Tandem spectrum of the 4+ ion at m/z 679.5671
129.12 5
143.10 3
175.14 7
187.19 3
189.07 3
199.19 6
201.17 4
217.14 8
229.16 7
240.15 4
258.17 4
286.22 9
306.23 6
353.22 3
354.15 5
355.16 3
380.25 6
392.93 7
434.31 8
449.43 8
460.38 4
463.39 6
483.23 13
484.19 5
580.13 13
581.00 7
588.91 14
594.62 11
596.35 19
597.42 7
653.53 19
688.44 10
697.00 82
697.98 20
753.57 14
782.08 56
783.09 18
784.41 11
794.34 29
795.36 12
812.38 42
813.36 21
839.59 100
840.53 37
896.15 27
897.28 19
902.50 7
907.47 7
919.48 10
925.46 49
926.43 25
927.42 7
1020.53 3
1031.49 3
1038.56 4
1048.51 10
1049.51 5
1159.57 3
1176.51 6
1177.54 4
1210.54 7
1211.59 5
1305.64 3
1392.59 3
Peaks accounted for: 175.14 y1 +R, 306.23 y2 +M, 434.31 y3 +Q, 919.48 y7, 460.38 y7++, 1048.51 y8 +E, 1176.51 y9 +Q, 588.91 y9++, 1392.59 y11 +SE, 697.00 y11++, 753.57 y12++ +L, 782.08 y13++ +G, 839.59 y14++ +D, 896.15 y15++ +I, 217.14 b2 +SE, 354.15 b3 +H, 483.23 b4 +E, 596.35 b5 +I, 812.38 b7 +SE, 925.46 b8 +I, 463.39 b8++, 1038.56 b9 +I, 1210.54 b11 +DG, 902.50 y7-NH3, 1031.49 y8-NH3, 1159.57 y9-NH3, 199.19 b2-H2O, 794.34 b7-H2O, 907.47 b8-H2O, 1020.53 b9-H2O, 189.07 a2, 784.41 a7, 653.53 y10++ or b12-H2O++, 484.19 b4 isotope, 597.42 b5 isotope, 795.36 b7-H2O isotope, 813.36 b7 isotope, 926.43 b8 isotope, 1049.51 y8 isotope, 1177.54 y9 isotope, 1211.59 b11 isotope
Match: SEHEISEIIDGLSEQENNEKQMR (prob. 99%)
Modified residues: none; Formula: C110H179N33O45S; Precursor mass error: -2.2 ppm; Matched intensity: 76%; Bonds covered: 16 of 22; Source protein: Nuclear receptor corepressor 1 (Ncor1, Q60974); Location: 376-398; Organism: Mus musculus; Neutral mass: 2714.239 Da

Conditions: Species: Mus musculus. Sample conditions: strain: TX1072 female embryonic stem cell line or derived clone; material: embryonic stem cell nuclear extract; extract: anti-FLAG immunoprecipitation, on-bead digest. The digestion used trypsin. Instrument: Orbitrap Fusion (fragmentation by HCD). Expect fragment mass errors of up to 0.5 m/z.